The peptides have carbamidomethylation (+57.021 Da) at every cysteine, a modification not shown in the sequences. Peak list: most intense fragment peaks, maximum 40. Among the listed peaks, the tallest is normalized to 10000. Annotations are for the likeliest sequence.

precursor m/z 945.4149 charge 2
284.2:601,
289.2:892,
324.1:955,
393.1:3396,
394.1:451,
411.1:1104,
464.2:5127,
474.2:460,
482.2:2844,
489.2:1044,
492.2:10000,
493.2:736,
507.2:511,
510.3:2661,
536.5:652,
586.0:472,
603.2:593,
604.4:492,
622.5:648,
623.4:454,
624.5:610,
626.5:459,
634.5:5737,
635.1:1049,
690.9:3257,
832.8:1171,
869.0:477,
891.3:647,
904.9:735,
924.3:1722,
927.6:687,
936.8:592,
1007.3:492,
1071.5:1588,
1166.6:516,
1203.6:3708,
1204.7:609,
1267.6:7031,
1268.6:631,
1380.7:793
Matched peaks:
y2 +NR	289.2
y4 +TV	489.2
y5 +D	604.4
y7 +CC	924.3
y8 +M[+15.9949]	1071.5
y9^2+ +V	586.0
y10 +P	1267.6
y10^2+	634.5
y11 +I	1380.7
y11^2+	690.9
y14^2+ +PSV	832.8
b3 +[-17.0265]-QDP	324.1
b4 +S	411.1
b5 +V	510.3
b4-H2O	393.1
b5-H2O	492.2
a5	482.2
Best hit: [-17.0265]-QDPSVIPVM[+15.9949]CCDTVNR
Match confidence: 0.99
Monoisotopic mass: 1888.8118 Da | Precursor mass error: +1.8 ppm | Explained intensity: 68% | Bonds covered: 11 of 15 | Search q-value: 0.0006 | Observed mass: 1888.815 Da | Residues whose order the peaks leave open: Q1-D2, T13-V14, N15-R16

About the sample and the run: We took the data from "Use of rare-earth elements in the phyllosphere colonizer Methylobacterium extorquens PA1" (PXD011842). Sample origin: Methylorubrum extorquens PA1. Conditions of this sample: strain: PA1; material: bacterial cells; setting: in planta (Arabidopsis thaliana phyllosphere). Digestion enzyme: trypsin. Spectra from Orbitrap Fusion, fragmentation method HCD. Low-resolution MS/MS; allow 0.5 m/z on fragment masses.